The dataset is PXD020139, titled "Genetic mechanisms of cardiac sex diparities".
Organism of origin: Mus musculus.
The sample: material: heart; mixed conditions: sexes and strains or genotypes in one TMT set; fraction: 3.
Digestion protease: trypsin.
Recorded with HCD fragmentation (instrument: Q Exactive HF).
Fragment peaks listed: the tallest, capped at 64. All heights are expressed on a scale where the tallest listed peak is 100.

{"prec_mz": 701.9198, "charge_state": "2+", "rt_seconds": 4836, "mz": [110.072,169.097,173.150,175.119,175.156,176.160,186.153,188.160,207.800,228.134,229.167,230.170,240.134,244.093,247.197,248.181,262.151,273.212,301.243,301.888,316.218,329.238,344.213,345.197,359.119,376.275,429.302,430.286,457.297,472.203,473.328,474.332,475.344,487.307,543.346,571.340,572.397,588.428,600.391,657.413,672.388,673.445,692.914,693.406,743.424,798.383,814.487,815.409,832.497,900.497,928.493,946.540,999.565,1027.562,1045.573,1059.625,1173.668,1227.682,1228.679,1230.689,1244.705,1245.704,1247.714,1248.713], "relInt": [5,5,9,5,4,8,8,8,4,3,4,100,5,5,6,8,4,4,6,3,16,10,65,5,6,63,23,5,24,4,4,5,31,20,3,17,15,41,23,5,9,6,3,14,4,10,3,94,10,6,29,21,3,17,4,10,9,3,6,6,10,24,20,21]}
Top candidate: (+229.16)-NINEDIVK(+229.16) - 99%
Monoisotopic mass: 1401.8233 Da | Precursor mass error: +1.2 ppm | Bond coverage: 6 of 7 | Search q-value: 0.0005 | Protein: Caveolin-3 (Cav3, P51637) | Location: 31-38 | Organism: Mus musculus | Observed mass: 1401.825 Da | Order not fixed by the main ion series: E4-D5
Ions assigned: 228.13 (internal-IN); 230.17 (intact tag); 244.09 (internal-NE); 316.22 (a1); 344.21 (b1); 359.12 (internal-NED); 376.28 (y1); 429.30 (a2); 457.30 (b2); 472.20 (internal-INED); 475.34 (y2); 543.35 (a3); 571.34 (b3); 588.43 (y3); 692.91 (parent-H2O++); 693.41 (parent-NH3++); 798.38 (b5-NH3); 814.49 (y5-H2O); 815.41 (b5); 832.50 (y5); 900.50 (a6); 928.49 (b6); 946.54 (y6); 999.57 (a7); 1027.56 (b7); 1059.63 (y7)